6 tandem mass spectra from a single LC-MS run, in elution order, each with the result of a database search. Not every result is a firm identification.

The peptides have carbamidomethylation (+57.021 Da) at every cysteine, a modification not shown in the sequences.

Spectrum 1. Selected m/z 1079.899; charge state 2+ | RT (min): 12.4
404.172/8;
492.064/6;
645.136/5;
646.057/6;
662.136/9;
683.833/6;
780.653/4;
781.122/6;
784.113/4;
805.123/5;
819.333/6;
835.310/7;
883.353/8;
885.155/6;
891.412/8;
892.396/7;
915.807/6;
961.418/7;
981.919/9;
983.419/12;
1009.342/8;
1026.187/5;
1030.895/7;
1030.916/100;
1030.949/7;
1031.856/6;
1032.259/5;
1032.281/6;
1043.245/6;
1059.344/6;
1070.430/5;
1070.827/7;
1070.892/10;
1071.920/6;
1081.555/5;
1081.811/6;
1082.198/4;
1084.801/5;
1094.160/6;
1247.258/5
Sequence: SQIRS(+79.97)RT(+79.97)PS(+79.97)ASNDDQQE - 20%; or S(+79.97)QIRSRT(+79.97)PS(+79.97)ASNDDQQE - 15%; or SQIRS(+79.97)RT(+79.97)PSAS(+79.97)NDDQQE - 5%; or S(+79.97)QIRS(+79.97)RTPS(+79.97)ASNDDQQE - 5%
Assigned peaks under the best match: 1030.92 p-H3PO4²⁺, 1070.89 p-H2O²⁺, 404.17 y3, 891.41 b7-H3PO4, 835.31 y7, 915.81 y14²⁺

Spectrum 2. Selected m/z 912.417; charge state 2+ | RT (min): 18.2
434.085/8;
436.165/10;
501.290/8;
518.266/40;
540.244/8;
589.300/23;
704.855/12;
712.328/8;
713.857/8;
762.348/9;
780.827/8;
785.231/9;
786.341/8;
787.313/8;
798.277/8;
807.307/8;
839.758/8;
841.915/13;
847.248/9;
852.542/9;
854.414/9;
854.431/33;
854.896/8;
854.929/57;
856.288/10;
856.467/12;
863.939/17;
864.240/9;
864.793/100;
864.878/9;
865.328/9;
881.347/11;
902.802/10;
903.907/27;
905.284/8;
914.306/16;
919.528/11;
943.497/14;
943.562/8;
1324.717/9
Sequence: AGTATS(+79.97)PAGSSPAVAGGTQR - 60%; or AGTATSPAGS(+79.97)SPAVAGGTQR - 20%; or AGTAT(+79.97)SPAGSSPAVAGGTQR - 5%
Species: Homo sapiens
Assigned peaks under the best match: 518.27 y5, 903.91 p-NH3²⁺, 589.30 y6, 943.50 y10, 856.47 y9, 881.35 b10, 762.35 y16²⁺

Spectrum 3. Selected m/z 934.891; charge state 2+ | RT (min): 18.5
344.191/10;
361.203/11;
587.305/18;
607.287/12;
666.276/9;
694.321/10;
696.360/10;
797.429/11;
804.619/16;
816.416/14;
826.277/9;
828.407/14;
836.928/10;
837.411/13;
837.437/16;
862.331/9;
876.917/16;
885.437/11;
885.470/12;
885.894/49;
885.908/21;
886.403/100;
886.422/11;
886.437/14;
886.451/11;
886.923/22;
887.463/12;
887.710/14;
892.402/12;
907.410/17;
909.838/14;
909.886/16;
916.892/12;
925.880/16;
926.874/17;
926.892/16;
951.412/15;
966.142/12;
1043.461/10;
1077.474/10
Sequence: RRS(+79.97)GEQITS(+79.97)SPVS(+79.97)PK - 40%; or RRS(+79.97)GEQITSS(+79.97)PVS(+79.97)PK - 15%; or RRS(+79.97)GEQITS(+79.97)S(+79.97)PVSPK - 5%; or RRS(+79.97)GEQIT(+79.97)SSPVS(+79.97)PK - 5%
Assigned peaks under the best match: 886.40 p-H3PO4²⁺ iso1, 885.89 p-H3PO4²⁺, 907.41 b7, 925.88 p-H2O²⁺, 607.29 y5, 694.32 y6, 1077.47 b9-H3PO4, 696.36 b6-H3PO4, 666.28 b5

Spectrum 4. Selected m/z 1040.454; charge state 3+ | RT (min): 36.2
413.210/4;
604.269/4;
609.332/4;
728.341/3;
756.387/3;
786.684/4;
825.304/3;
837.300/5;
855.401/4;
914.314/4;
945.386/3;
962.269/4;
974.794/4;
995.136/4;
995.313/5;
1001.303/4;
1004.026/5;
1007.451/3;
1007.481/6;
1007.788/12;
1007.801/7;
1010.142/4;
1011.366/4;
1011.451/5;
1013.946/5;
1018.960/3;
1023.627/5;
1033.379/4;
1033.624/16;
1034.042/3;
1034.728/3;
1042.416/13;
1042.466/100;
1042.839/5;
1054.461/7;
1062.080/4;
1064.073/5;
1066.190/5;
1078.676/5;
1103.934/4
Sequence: GHNEGNQS(+79.97)LISAEPIVVSS(+79.97)DEEGPVEHK selected as M+1 - 10%; or GHNEGNQS(+79.97)LISAEPIVVS(+79.97)SDEEGPVEHK selected as M+1 - 10%; or GHNEGNQSLIS(+79.97)AEPIVVSS(+79.97)DEEGPVEHK selected as M+1 - 5%; or GHNEGNQSLIS(+79.97)AEPIVVS(+79.97)SDEEGPVEHK selected as M+1 - 5%
Assigned peaks under the best match: 1042.47 y19-H2O²⁺, 1007.79 p-H3PO4³⁺ iso1, 609.33 y5, 413.21 y3, 1007.45 p-H3PO4³⁺

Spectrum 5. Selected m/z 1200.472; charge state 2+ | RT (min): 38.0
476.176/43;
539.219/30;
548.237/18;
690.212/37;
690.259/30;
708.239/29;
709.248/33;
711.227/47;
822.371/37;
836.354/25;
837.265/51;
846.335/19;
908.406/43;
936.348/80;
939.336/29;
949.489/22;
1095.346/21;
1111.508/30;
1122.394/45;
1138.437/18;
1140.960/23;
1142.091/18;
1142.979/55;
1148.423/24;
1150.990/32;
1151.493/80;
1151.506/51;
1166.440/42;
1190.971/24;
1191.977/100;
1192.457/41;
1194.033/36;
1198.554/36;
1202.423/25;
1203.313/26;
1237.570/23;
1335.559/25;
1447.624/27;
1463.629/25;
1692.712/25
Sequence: ECSEAMEVETS(+79.97)VISIDS(+79.97)PQ(+0.98)K - 20%; or ECSEAMEVETSVIS(+79.97)IDS(+79.97)PQK selected as M+1 - 10%
Assigned peaks under the best match: 1191.98 p-NH3²⁺, 1151.49 p-H3PO4²⁺, 936.35 b8, 1166.44 b10, 708.24 b6, 1447.62 b13-H3PO4, 1335.56 y11, 1692.71 y14, 1148.42 b10-H2O, 1237.57 y11-H3PO4

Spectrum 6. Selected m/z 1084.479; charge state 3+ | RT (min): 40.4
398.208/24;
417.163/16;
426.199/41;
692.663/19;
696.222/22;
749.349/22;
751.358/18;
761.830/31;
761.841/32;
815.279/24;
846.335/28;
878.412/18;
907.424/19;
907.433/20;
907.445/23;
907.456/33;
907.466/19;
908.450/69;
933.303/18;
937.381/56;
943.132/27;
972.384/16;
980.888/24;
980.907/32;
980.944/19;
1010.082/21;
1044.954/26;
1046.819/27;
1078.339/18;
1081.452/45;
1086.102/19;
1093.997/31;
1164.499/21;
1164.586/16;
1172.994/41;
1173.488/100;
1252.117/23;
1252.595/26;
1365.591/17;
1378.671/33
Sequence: PGAAEPEVGVPSSLSPSS(+79.97)PSSSWTETDVEER - 25%; or PGAAEPEVGVPSSLSPSSPSSS(+79.97)WTETDVEER - 10%; or PGAAEPEVGVPSSLSPS(+79.97)SPSSSWTETDVEER - 10%
Assigned peaks under the best match: 1173.49 y21²⁺ iso1, 937.38 y16²⁺, 426.20 b5, 1172.99 y21²⁺, 1378.67 b15, 907.46 b10, 761.84 y13²⁺, 980.89 y17²⁺, 1164.50 y9, 751.36 b8, 972.38 y17-NH3²⁺

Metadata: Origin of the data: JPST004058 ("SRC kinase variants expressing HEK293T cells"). The sample material stems from Homo sapiens. Sample details: strain: HEK293T; material: cell lysate; extract: TiO2 phosphopeptide enrichment; genotype: GFP only (control). Digested with trypsin.